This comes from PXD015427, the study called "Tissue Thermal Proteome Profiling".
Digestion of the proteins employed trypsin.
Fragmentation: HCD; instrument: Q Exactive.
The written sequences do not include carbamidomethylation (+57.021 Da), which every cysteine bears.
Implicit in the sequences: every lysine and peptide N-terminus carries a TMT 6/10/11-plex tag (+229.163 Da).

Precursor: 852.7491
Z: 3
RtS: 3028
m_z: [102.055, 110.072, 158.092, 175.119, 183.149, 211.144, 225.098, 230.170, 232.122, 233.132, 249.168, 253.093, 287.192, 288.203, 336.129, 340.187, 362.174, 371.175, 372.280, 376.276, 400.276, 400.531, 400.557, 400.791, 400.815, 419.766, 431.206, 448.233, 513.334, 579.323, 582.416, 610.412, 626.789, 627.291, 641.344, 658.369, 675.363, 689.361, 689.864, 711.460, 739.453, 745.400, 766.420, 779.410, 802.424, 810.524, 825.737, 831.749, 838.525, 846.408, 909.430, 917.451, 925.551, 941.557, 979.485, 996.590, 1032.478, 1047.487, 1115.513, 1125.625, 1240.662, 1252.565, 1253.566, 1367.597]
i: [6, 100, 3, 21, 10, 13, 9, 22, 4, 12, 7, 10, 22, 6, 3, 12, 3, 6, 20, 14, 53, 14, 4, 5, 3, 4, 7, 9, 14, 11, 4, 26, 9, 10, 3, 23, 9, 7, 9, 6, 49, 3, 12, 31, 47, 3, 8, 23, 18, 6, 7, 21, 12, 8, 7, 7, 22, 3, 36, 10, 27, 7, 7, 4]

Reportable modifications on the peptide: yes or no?
Yes. Modification entry: oxidation on M12.

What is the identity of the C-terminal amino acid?
The residue is arginine (R).

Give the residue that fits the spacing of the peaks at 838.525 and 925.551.
The observed gap, 87.026, agrees with the residue mass of serine (S), 87.032.

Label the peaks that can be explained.
175.119	y1 +R
288.203	y2 +L
448.233	y3 +C
658.369	y5 +PI
745.400	y6 +S
802.424	y7 +G
917.451	y8 +D
1032.478	y9 +D
287.192	b1 +G
400.276	b2 +L
610.412	b4 +PL
739.453	b5 +E
838.525	b6 +V
925.551	b7 +S
996.590	b8 +A
1125.625	b9 +E
1240.662	b10 +D
689.361	b11++ +H
158.092	y1-NH3
431.206	y3-NH3
641.344	y5-NH3
1115.513	y10-CH4SO
1252.565	y11-CH4SO
1367.597	y12-CH4SO
372.280	a2
582.416	a4
711.460	a5
810.524	a6
183.149	internal-LP-CO
211.144	internal-LP
225.098	internal-DH-CO
253.093	internal-DH
340.187	internal-PLE
371.175	internal-PIC
102.055	immonium E
110.072	immonium H
230.170	whole tag
689.864	b11++ isotope
1253.566	y11-CH4SO isotope

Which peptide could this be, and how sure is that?
GLPLEVSAEDHM[Oxidation]DDGSPICLR (confidence 99%)

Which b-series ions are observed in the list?
b1, b2, b4, b5, b6, b7, b8, b9, b10 and b11.